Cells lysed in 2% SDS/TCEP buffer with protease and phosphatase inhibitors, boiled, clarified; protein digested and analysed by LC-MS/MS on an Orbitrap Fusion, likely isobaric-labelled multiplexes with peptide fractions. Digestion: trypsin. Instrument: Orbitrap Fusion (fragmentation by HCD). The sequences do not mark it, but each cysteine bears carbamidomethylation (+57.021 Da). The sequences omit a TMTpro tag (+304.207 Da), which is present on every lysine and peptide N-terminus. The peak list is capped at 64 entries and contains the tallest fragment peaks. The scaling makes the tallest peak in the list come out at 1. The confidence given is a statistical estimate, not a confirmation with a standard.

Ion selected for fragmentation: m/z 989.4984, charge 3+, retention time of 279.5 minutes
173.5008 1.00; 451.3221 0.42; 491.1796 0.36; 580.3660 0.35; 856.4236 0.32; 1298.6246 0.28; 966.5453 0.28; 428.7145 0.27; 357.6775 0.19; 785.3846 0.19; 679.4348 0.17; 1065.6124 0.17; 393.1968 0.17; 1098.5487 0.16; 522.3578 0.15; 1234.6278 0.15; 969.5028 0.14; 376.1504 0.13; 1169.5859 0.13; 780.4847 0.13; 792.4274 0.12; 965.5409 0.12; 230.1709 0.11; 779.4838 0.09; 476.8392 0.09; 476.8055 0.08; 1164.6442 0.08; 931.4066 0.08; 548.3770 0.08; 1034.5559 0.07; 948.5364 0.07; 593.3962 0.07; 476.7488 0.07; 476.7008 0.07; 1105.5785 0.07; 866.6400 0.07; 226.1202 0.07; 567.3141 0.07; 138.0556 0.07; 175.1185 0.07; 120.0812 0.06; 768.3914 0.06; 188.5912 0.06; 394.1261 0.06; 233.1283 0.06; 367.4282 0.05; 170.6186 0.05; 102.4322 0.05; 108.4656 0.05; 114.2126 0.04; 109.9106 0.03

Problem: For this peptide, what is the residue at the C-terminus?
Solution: Lysine (K)

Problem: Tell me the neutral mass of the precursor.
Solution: In daltons, 2965.473, from (m/z − 1.00728) × 3.

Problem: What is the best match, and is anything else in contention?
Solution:
- DFM(ox)AALEAEPYDDIVGETVEK: 0.99

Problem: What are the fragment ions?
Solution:
- 451.3221: y1
- 580.3660: y2
- 679.4348: y3
- 780.4847: y4
- 966.5453: y6
- 1065.6124: y7
- 567.3141: b2
- 785.3846: b4
- 856.4236: b5
- 969.5028: b6
- 1098.5487: b7
- 1169.5859: b8
- 1298.6246: b9
- 948.5364: y6-H2O
- 792.4274: b5-CH4SO
- 1034.5559: b7-CH4SO
- 1234.6278: b9-CH4SO
- 376.1504: int(PYD)
- 394.1261: int(YDD)
- 491.1796: int(PYDD)
- 120.0812: imm(F)